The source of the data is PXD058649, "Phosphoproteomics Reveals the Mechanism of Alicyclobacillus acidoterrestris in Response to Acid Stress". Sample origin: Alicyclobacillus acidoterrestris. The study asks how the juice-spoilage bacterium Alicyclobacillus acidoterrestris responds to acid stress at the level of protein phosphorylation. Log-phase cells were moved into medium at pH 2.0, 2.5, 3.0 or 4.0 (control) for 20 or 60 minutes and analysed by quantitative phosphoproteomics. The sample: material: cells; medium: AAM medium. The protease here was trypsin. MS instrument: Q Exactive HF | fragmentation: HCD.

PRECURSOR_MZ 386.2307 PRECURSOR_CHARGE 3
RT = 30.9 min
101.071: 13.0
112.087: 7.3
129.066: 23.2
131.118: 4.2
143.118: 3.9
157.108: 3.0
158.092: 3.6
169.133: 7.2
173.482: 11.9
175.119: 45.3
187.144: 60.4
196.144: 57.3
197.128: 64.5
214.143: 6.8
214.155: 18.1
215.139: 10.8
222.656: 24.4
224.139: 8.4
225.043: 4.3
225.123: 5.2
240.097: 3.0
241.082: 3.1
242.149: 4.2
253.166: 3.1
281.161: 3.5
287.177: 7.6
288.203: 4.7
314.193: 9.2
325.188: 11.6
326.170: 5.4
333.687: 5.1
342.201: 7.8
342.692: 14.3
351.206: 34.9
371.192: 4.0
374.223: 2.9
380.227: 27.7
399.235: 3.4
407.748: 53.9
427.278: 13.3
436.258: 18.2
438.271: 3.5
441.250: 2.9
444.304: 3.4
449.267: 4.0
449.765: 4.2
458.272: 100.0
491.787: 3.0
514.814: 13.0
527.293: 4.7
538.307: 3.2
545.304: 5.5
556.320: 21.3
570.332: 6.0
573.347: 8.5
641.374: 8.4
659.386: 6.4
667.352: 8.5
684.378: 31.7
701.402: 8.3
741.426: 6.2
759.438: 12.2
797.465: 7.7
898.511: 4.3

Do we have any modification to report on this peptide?
The answer is no.

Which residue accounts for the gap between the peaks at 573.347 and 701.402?
A difference of 128.055 is observed; it matches glutamine (Q), residue mass 128.059.

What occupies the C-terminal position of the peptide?
Arginine (R).

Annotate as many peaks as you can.
101.071 (a1) | 112.087 (imm. R-NH3) | 157.108 (y1-H2O) | 158.092 (y1-NH3) | 175.119 (y1) | 187.144 (internal-IT-CO) | 197.128 (internal-IT-H2O) | 214.143 (y3-NH3++) | 214.155 (a2) | 215.139 (internal-IT) | 222.656 (y3++) | 224.139 (b2-H2O) | 225.123 (b2-NH3) | 242.149 (b2) | 287.177 (y4++) | 314.193 (y2-NH3) | 325.188 (b3-H2O) | 326.170 (b3-NH3) | 342.201 (y5-H2O++) | 342.692 (y5-NH3++) | 351.206 (y5++) | 371.192 (internal-LQE) | 380.227 (parent-H2O+++) | 399.235 (y6-NH3++) | 407.748 (y6++) | 427.278 (y3-NH3) | 438.271 (b4-H2O) | 444.304 (y3) | 449.267 (y7-H2O++) | 449.765 (y7-H2O++ iso1) | 458.272 (y7++) | 491.787 (b8++) | 514.814 (y8++) | 527.293 (internal-QELR) | 556.320 (y4-NH3) | 573.347 (y4) | 684.378 (y5-NH3) | 701.402 (y5) | 797.465 (y6-NH3) | 898.511 (y7-NH3)

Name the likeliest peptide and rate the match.
QITLQELRR
Probability: 99%

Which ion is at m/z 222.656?
The ion y3++ accounts for m/z 222.656: the last 3 residues (LRR), charge 2+.